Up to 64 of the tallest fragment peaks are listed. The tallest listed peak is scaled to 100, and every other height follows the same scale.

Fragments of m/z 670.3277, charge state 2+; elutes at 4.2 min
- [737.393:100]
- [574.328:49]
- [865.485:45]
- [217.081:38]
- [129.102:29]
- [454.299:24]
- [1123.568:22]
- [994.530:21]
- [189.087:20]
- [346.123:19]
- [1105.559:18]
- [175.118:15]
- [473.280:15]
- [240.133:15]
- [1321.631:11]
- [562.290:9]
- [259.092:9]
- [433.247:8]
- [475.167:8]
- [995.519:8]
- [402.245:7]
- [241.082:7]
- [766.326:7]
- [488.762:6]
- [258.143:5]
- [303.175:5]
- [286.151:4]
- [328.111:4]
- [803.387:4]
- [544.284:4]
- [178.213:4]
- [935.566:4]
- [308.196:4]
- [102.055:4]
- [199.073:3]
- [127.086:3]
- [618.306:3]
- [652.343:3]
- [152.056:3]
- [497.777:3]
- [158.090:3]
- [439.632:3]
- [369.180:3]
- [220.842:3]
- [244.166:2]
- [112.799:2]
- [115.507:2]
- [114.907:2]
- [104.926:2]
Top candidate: SEEEKYTAVQR
Estimated probability: 0.99
Mods: none
Chemical formula: C56H90N16O22
Precursor mass error: -0.5 ppm
Matched intensity: 79%
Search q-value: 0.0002
Interpreted peaks: [(175.12, "y1"), (303.18, "y2"), (402.25, "y3"), (473.28, "y4"), (574.33, "y5"), (737.39, "y6"), (865.49, "y7"), (433.25, "y7++"), (994.53, "y8"), (1123.57, "y9"), (562.29, "y9++"), (217.08, "b2"), (346.12, "b3"), (475.17, "b4"), (766.33, "b6"), (158.09, "y1-NH3"), (286.15, "y2-NH3"), (488.76, "y8-H2O++"), (1105.56, "y9-H2O"), (199.07, "b2-H2O"), (328.11, "b3-H2O"), (189.09, "a2"), (240.13, "internal EK-H2O"), (241.08, "internal EE-H2O"), (258.14, "internal EK"), (259.09, "internal EE"), (102.06, "imm E")]

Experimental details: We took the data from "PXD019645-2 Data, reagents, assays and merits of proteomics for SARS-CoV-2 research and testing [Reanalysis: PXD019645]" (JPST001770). Digestion of the proteins employed trypsin. Spectrometer: Orbitrap Fusion Lumos.